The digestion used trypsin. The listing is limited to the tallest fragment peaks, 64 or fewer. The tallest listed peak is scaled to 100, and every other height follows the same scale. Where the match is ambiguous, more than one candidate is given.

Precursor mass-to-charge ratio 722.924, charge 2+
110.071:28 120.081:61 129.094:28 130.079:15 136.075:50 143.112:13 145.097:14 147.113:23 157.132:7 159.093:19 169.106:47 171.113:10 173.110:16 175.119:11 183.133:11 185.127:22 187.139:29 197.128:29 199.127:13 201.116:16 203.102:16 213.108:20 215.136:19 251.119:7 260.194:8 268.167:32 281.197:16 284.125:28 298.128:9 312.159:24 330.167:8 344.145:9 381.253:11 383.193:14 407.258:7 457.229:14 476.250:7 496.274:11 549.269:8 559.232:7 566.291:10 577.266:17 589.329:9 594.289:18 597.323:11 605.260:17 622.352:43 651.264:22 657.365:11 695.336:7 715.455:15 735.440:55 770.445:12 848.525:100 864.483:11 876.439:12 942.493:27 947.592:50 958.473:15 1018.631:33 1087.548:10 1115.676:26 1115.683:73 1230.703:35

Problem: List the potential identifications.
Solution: LTDPAVILSQFLK (0.99)

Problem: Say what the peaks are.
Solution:
120.081: Imm-F
147.113: y1
171.113: int(AV)
197.128: b2-H2O
215.136: b2
260.194: y2
268.167: int(PAV)
284.125: int(DPA)
312.159: b3-H2O
330.167: b3
383.193: int(DPAV)
407.258: y3
476.250: int(LSQF)
597.323: b6
622.352: y5
657.365: y12-H2O(2+)
735.440: y6
848.525: y7
947.592: y8
1018.631: y9
1115.683: y10
1230.703: y11

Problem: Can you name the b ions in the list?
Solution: b2, b3 and b6.

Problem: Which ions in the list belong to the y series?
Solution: y1, y2, y3, y5, y6, y7, y8, y9, y10 and y11.

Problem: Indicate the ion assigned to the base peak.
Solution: What appears at m/z 848.525 is y7, namely the last 7 residues (ILSQFLK), charge 1+.